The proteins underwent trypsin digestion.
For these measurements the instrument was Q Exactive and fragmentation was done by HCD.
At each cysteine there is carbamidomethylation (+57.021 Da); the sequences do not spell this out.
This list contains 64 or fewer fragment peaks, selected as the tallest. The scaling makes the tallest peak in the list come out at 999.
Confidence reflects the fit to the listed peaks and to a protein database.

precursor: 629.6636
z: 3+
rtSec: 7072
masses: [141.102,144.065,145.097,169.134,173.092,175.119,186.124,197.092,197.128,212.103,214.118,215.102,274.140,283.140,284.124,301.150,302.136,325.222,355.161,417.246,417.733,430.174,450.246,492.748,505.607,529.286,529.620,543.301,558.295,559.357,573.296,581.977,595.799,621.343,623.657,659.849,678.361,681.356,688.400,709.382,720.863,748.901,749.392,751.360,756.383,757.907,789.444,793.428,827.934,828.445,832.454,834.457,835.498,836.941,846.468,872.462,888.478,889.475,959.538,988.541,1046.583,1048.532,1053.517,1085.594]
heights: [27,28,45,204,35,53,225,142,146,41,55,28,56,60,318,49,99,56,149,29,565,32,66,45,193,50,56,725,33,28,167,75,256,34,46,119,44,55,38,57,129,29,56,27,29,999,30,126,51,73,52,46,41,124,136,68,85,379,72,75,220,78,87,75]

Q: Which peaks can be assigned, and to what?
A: y1 (175.119); y3 (450.246); y4(2+) (283.140); y6 (834.457); y6(2+) (417.733); y10(2+) (595.799); y11(2+) (659.849); y12(2+) (709.382); y13(2+) (757.907); y14(2+) (793.428); y14(3+) (529.286); y15(2+) (836.941); y15(3+) (558.295); y16(2+) (872.462); y16(3+) (581.977); b1 (144.065); b2 (215.102); b3 (302.136); b11 (1053.517); y13-18(2+) (748.901); y13-17(2+) (749.392); y15-18(2+) (827.934); b2-18 (197.092); b3-18 (284.124); b4-18 (355.161); a3 (274.140); prec-18(3+) (623.657); int PV-28 (169.134); int PV (197.128); int PVK (325.222); y14(3+) isotope (529.620)

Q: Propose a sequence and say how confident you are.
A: (+42.01)-TASAPVKPGSDLRDQFR
How sure: 99%